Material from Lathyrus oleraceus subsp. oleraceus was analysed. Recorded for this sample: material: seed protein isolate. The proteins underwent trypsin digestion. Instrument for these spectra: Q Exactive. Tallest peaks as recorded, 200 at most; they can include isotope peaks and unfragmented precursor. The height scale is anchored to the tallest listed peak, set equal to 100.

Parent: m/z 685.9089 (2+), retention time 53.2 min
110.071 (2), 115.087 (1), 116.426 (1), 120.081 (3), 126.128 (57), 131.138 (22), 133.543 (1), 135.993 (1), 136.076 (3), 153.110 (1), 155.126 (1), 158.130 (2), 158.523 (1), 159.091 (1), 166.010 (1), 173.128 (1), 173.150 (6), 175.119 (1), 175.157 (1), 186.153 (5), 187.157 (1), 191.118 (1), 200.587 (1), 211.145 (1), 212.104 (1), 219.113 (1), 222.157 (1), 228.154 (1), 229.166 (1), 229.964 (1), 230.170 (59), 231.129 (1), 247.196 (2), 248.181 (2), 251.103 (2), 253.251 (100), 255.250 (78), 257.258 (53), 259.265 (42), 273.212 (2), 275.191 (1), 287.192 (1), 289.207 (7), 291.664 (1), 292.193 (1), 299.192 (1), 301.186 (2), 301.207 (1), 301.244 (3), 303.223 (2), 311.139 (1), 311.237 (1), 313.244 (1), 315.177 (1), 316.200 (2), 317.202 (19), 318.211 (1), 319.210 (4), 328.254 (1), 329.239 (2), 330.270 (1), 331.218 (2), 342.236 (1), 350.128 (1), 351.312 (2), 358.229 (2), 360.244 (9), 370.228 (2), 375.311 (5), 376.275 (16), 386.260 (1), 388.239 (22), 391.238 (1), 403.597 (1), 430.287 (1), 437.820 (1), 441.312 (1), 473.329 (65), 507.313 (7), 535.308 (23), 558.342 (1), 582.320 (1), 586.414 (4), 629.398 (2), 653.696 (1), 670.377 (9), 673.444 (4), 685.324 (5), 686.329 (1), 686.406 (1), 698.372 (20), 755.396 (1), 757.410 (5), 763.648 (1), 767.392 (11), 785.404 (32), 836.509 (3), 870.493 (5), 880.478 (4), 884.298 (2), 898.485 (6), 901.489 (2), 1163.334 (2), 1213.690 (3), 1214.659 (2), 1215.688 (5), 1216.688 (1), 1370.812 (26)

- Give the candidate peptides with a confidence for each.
  1) [TMT6plex]-SAFYSLPK[TMT6plex] [near certain, 99%]

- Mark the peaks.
  y2 473.329
whole tag 230.170
tag reporter 126.128
b5 785.404
precursor 1370.812
b3 535.308
tag reporter 131.138
b2 388.239
b4 698.372
b1 317.202
y1 376.275
b5-H2O 767.392
a2 360.244
a4 670.377
a3 507.313
a1 289.207
b6 898.485
a5 757.410
a6 870.493
b6-H2O 880.478
y4 673.444
y3 586.414
immonium Y 136.076
immonium F 120.081
y5 836.509
b2-H2O 370.228

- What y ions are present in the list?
  y1, y2, y3, y4 and y5.